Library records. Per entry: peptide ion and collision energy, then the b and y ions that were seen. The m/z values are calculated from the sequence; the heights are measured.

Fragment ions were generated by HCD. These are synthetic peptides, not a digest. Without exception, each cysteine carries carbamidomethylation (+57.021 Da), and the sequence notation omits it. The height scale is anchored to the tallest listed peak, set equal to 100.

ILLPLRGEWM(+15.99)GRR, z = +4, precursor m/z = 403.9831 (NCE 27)
  175.119	4 "y1"
  227.175	13 "b2"
  361.182	6 "y5²⁺"
  425.224	46 "y10³⁺"
  462.919	100 "y11³⁺"
  500.614	70 "y12³⁺"
  637.333	24 "y10²⁺"
  693.875	1 "y11²⁺"

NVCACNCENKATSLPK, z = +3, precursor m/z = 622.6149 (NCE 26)
  214.119	14 "b2"
  244.166	12 "y2"
  374.149	4 "b3"
  545.329	1 "y5"
  616.366	1 "y6"
  631.314	3 "y11²⁺"
  711.329	11 "y12²⁺"
  746.848	23 "y13²⁺"
  826.863	100 "y14²⁺"
  876.397	2 "y15²⁺"

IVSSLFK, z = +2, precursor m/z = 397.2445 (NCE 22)
  147.113	1 "y1"
  213.160	26 "b2"
  294.181	4 "y2"
  494.297	3 "y4"
  581.329	100 "y5"
  680.398	33 "y6"

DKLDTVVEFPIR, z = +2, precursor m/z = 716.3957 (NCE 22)
  175.119	11 "y1"
  244.129	52 "b2"
  288.203	2 "y2"
  357.213	38 "b3"
  385.256	35 "y3"
  472.240	48 "b4"
  532.324	50 "y4"
  573.288	18 "b5"
  658.882	39 "y11²⁺"
  661.367	49 "y5"
  672.356	52 "b6"
  760.435	100 "y6"
  771.425	27 "b7"
  859.504	35 "y7"
  900.467	26 "b8"
  960.551	40 "y8"
  1047.536	14 "b9"
  1075.578	63 "y9"
  1188.662	61 "y10"
  1257.672	5 "b11"

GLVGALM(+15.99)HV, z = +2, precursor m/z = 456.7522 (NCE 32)
  118.086	2 "y1"
  171.113	48 "b2"
  255.145	71 "y2"
  270.181	6 "b3"
  322.165	2 "y6²⁺"
  327.203	2 "b4"
  371.699	7 "y7²⁺"
  402.181	27 "y3"
  515.265	16 "y4"
  586.302	16 "y5"
  643.323	100 "y6"
  742.392	25 "y7"

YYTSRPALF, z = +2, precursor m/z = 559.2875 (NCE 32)
  166.086	14 "y1"
  279.170	3 "y2"
  327.134	8 "b2"
  428.182	1 "b3"
  447.260	5 "y4"
  603.361	2 "y5"
  671.315	4 "b5"
  690.393	18 "y6"
  791.441	100 "y7"
  839.405	8 "b7"
  952.489	7 "b8"
  954.504	22 "y8"

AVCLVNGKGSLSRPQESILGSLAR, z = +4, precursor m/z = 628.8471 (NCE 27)
  171.113	11 "b2"
  308.692	1 "y6²⁺"
  331.143	6 "b3"
  444.228	1 "b4"
  446.272	1 "y4"
  503.294	12 "y5"
  616.378	7 "y6"
  619.350	2 "y18³⁺"
  657.364	6 "y19³⁺"
  690.387	13 "y20³⁺"
  707.394	2 "y13²⁺"
  728.082	20 "y21³⁺"
  781.425	100 "y22³⁺"
  814.448	1 "y23³⁺"
  835.963	6 "y16²⁺"
  892.460	4 "b17²⁺"
  928.521	1 "y18²⁺"
  949.002	4 "b18²⁺"
  985.543	2 "y19²⁺"
  1035.077	1 "y20²⁺"

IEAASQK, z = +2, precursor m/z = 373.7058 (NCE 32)
  147.113	68 "y1"
  243.134	45 "b2"
  275.171	39 "y2"
  314.171	5 "b3"
  362.203	45 "y3"
  433.241	26 "y4"
  504.278	100 "y5"
  633.320	78 "y6"

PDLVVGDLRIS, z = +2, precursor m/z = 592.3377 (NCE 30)
  213.087	66 "b2"
  326.171	91 "b3"
  375.235	3 "y3"
  425.239	47 "b4"
  483.274	5 "b9²⁺"
  488.319	42 "y4"
  524.308	11 "b5"
  539.816	3 "b10²⁺"
  603.346	4 "y5"
  660.367	64 "y6"
  696.356	2 "b7"
  759.436	100 "y7"
  858.504	39 "y8"
  971.588	23 "y9"
  1086.615	17 "y10"

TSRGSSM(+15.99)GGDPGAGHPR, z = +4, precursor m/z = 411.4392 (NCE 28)
  175.119	3 "y1"
  189.087	1 "b2"
  205.119	4 "y3²⁺"
  231.126	5 "y7³⁺"
  233.630	4 "y4²⁺"
  269.148	3 "y5²⁺"
  272.172	25 "y2"
  297.659	6 "y6²⁺"
  346.185	100 "y7²⁺"
  402.210	2 "b4"
  403.699	5 "y8²⁺"
  409.231	4 "y3"
  432.210	2 "y9²⁺"
  460.720	13 "y10²⁺"
  466.252	19 "y4"
  476.693	3 "b10²⁺"
  489.242	7 "b5"
  514.567	1 "y16³⁺"
  537.289	10 "y5"
  576.274	17 "b6"
  594.311	24 "y6"
  691.363	14 "y7"
  723.309	2 "b7"
  952.379	2 "b10"

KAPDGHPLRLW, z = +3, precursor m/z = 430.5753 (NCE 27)
  200.139	6 "b2"
  205.097	2 "y1"
  303.653	10 "b6²⁺"
  318.181	1 "y2"
  342.713	38 "y5²⁺"
  411.243	2 "y6²⁺"
  412.219	5 "b4"
  439.753	18 "y7²⁺"
  469.241	3 "b5"
  474.282	3 "y3"
  497.267	5 "y8²⁺"
  545.793	100 "y9²⁺"
  581.312	47 "y10²⁺"
  587.366	6 "y4"
  606.299	7 "b6"
  684.419	64 "y5"
  878.500	2 "y7"
  993.526	2 "y8"

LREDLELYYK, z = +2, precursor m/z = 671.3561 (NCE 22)
  147.113	45 "y1"
  270.192	7 "b2"
  310.176	85 "y2"
  399.235	5 "b3"
  435.240	8 "b7²⁺"
  473.239	28 "y3"
  514.262	31 "b4"
  516.772	20 "b8²⁺"
  586.324	42 "y4"
  598.303	11 "b9²⁺"
  614.814	5 "y9²⁺"
  715.366	5 "y5"
  756.389	45 "b6"
  828.450	34 "y6"
  869.473	49 "b7"
  1032.536	100 "b8"
  1072.520	10 "y8"
  1195.599	54 "b9"

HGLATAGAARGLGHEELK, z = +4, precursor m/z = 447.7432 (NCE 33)
  147.113	43 "y1"
  195.088	62 "b2"
  260.197	47 "y2"
  308.172	60 "b3"
  328.174	14 "y5²⁺"
  356.685	3 "y6²⁺"
  379.209	78 "b4"
  389.239	11 "y3"
  394.219	4 "y11³⁺"
  413.227	12 "y7²⁺"
  424.230	20 "b14³⁺"
  436.905	2 "y13³⁺"
  467.244	31 "b15³⁺"
  480.257	32 "b5"
  482.260	10 "b11²⁺"
  510.259	29 "b16³⁺"
  518.282	24 "y4"
  538.802	8 "b12²⁺"
  547.953	4 "b17³⁺"
  551.294	2 "b6"
  555.307	13 "y10²⁺"
  567.312	66 "b13²⁺"
  590.825	20 "y11²⁺"
  608.315	5 "b7"
  619.336	100 "y12²⁺"
  635.842	17 "b14²⁺"
  654.855	63 "y13²⁺"
  700.363	3 "b15²⁺"
  705.378	22 "y14²⁺"
  712.362	7 "y6"
  740.897	23 "y15²⁺"
  764.884	2 "b16²⁺"
  882.468	5 "y8"
  963.512	1 "b11"
  1133.617	2 "b13"

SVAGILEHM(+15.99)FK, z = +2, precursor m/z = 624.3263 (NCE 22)
  147.113	14 "y1"
  187.108	37 "b2"
  258.145	11 "b3"
  294.181	3 "y2"
  315.166	19 "b4"
  428.250	12 "b5"
  441.217	7 "y3"
  467.247	3 "y7²⁺"
  495.758	15 "y8²⁺"
  531.276	100 "y9²⁺"
  578.276	15 "y4"
  580.810	4 "y10²⁺"
  670.377	4 "b7"
  707.318	20 "y5"
  807.436	9 "b8"
  820.402	46 "y6"
  933.486	9 "y7"
  954.471	3 "b9"
  990.508	17 "y8"
  1061.545	41 "y9"
  1101.540	6 "b10"